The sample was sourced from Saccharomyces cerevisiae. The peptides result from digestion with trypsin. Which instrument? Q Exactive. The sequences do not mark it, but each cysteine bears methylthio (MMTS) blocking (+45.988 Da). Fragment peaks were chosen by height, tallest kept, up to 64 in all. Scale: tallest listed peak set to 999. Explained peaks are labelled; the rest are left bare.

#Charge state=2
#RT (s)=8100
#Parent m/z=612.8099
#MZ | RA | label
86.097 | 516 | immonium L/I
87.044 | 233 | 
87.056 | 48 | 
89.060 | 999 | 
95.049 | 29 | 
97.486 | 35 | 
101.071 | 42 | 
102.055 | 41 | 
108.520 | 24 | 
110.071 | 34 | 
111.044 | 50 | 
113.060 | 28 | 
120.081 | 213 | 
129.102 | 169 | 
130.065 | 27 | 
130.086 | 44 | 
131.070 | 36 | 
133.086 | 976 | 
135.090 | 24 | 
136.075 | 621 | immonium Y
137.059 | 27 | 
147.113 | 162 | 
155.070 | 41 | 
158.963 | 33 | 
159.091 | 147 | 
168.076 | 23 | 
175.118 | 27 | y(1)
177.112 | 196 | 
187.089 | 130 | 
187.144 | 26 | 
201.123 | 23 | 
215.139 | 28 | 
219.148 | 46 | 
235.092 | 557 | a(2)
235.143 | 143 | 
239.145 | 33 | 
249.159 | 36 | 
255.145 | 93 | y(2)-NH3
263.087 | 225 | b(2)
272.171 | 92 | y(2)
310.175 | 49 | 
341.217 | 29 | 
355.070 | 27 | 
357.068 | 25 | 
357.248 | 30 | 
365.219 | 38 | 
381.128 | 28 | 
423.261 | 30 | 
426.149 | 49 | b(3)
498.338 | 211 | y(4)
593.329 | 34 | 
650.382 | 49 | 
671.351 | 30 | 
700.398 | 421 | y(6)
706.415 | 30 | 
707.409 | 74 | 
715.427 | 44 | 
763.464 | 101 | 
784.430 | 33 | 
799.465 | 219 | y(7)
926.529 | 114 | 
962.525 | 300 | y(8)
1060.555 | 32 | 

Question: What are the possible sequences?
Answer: CIYVSDILPR (prob. 99%)

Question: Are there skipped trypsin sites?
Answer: Missed cleavages: none.

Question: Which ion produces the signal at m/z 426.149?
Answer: m/z 426.149: b(3), the first 3 residues (CIY), charge 1+.

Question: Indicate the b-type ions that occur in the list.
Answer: b2 and b3.